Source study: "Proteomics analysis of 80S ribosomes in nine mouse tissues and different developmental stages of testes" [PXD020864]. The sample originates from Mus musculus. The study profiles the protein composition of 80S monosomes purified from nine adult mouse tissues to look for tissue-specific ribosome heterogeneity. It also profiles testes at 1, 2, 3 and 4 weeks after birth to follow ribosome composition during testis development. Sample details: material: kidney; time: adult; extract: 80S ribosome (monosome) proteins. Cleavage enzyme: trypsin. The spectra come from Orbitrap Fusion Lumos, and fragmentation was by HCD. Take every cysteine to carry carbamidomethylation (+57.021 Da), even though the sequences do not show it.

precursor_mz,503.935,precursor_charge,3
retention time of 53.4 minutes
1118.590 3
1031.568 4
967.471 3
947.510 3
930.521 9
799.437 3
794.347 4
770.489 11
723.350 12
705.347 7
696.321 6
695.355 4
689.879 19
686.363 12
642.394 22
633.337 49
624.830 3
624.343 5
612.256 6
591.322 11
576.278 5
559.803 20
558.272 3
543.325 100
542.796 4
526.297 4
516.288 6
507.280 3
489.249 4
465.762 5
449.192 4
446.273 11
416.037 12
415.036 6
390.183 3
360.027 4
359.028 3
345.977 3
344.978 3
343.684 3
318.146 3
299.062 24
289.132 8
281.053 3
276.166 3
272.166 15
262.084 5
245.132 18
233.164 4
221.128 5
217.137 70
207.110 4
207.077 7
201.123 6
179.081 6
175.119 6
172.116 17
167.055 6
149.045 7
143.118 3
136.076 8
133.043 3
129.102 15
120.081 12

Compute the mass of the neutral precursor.
1508.783 Da, found by subtracting 1.00728 from the m/z and multiplying the difference by 3.

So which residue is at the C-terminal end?
Arginine [R].

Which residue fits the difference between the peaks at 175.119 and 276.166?
Subtraction gives 101.047, which matches the residue mass of threonine (T) (101.048).

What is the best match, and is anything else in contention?
MLFSTCKVPGITR
Probability correct: 99%

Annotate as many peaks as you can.
y1 +R at 175.119, y2 +T at 276.166, y4 +GI at 446.273, y5 +P at 543.325, y5^2 at 272.166, y6 +V at 642.394, y7 +K at 770.489, y8 +C at 930.521, y8^2 at 465.762, y9 +T at 1031.568, y9^2 at 516.288, y10 +S at 1118.590, y10^2 at 559.803, y11^2 +F at 633.337, y12^2 +L at 689.879, b2 +ML at 245.132, b8 at 967.471, y5-17 at 526.297, y9-18^2 at 507.280, y11-17^2 at 624.830, a2 at 217.137, TC internal at 262.084, CK internal at 289.132, TCK internal at 390.183, TCKV internal at 489.249, imm(F) at 120.081, imm(C(cam)) at 133.043

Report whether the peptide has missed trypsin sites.
1: after K7.